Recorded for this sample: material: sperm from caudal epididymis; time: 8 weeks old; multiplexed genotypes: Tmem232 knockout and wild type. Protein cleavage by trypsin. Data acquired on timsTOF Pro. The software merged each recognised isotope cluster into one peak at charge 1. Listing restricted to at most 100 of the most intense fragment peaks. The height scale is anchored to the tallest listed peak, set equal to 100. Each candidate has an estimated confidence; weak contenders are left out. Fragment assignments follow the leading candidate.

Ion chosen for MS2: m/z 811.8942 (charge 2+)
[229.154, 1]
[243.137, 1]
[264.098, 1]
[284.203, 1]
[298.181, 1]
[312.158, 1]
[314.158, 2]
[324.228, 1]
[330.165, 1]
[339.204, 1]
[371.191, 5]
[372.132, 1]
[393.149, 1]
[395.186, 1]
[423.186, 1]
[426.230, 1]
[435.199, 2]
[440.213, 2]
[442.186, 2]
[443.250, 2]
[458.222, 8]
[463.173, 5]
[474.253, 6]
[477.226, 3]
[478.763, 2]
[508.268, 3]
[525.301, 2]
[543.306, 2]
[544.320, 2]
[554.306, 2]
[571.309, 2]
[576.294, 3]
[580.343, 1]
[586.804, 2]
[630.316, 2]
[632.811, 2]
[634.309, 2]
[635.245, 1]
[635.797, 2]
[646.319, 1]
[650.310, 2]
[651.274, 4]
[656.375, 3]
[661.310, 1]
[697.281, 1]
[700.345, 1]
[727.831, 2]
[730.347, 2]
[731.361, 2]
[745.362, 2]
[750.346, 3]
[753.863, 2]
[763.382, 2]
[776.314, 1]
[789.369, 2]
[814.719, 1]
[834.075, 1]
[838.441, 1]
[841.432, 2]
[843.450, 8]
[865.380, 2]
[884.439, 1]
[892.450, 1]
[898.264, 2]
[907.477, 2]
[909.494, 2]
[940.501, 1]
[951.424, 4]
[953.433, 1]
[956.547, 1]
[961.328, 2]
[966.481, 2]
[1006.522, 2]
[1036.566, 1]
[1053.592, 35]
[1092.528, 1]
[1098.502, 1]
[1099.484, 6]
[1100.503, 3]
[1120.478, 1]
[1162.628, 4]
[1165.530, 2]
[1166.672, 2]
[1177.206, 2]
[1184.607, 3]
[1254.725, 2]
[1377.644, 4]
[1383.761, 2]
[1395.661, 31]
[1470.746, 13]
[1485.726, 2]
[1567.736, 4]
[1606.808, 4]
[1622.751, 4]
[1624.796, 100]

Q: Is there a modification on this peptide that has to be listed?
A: No reportable modification.

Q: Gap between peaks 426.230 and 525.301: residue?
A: Difference 99.071, in line with valine (V) (residue mass 99.068).

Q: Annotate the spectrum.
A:
y3	435.199
y5	651.274
y6	750.346
y8	951.424
y9	1098.502
y12	1395.661
b4	426.230
b5	525.301
y12-H2O	1377.644
y13-NH3++	753.863
b5-NH3	508.268

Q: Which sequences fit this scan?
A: {"VQPTVFSNVTDEMR": "high"}

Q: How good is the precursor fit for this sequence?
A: Compared with the calculated m/z (811.8958), the error amounts to -1.9 ppm.